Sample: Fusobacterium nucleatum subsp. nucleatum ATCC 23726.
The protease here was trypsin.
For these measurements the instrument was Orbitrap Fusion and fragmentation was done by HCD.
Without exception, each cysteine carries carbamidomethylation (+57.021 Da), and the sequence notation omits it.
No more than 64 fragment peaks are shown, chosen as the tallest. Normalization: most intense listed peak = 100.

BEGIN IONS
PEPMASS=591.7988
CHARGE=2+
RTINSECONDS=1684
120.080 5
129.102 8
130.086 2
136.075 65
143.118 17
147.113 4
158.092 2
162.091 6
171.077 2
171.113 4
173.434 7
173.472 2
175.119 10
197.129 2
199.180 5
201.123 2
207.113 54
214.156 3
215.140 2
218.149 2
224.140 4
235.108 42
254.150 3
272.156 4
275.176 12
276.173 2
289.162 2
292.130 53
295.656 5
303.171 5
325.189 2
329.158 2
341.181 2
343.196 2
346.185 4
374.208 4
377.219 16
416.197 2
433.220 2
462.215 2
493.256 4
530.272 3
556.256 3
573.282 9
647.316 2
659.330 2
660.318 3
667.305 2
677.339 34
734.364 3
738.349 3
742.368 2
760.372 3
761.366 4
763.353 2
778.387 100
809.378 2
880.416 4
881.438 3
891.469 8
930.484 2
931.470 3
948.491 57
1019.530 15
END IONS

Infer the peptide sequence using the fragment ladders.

The precursor, m/z 591.7988 with charge state 2+, has neutral mass 1181.583 Da.

The y series is read from the C-terminus and starts from water plus a proton (19.018):
y1 175.119: +156.101 = R
y2 289.162: +114.043 = N
y3 346.185: +57.023 = G
y4 493.256: +147.071 = F
y6 677.339: +184.083 = a gap that fits P + S (order open)
y7 778.387: +101.048 = T
y8 891.469: +113.082 = L/I
y9 948.491: +57.022 = G
y10 1019.530: +71.039 = A
Delta mass, final y ion to intact peptide (MH+): 163.06 = Y

Reading from the N-terminal end, the b series starts at a proton (1.007):
b2 235.108: +234.101 = a gap that fits A + Y, or F + S, or H + P (order open)
b3 292.130: +57.022 = G

Sequence with mass gaps: YAGLT<gap 184.083>FGNR. Mass does not tell L from I, so L stands for either.

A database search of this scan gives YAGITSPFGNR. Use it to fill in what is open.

184.083: SP, 184.085 by calculation
Peptide mass: 1181.583 Da (calculated).

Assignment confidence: confident
Fragment assignments: 778.387 y7, 136.075 immonium Y, 948.491 y9, 207.113 a2, 292.130 b3, 235.108 b2, 677.339 y6, 143.118 GI-28 internal, 1019.530 y10, 175.119 y1, 573.282 y5-17, 891.469 y8, 295.656 y5^2, 120.080 immonium F, 493.256 y4, 761.366 y7-17, 171.113 GI internal, 346.185 y3, 760.372 y7-18, 660.318 y6-17, 931.470 y9-17, 930.484 y9-18, 215.140 IT internal, 197.129 IT-18 internal, 329.158 y3-17, 343.196 AGIT internal, 659.330 y6-18, 289.162 y2, 158.092 y1-17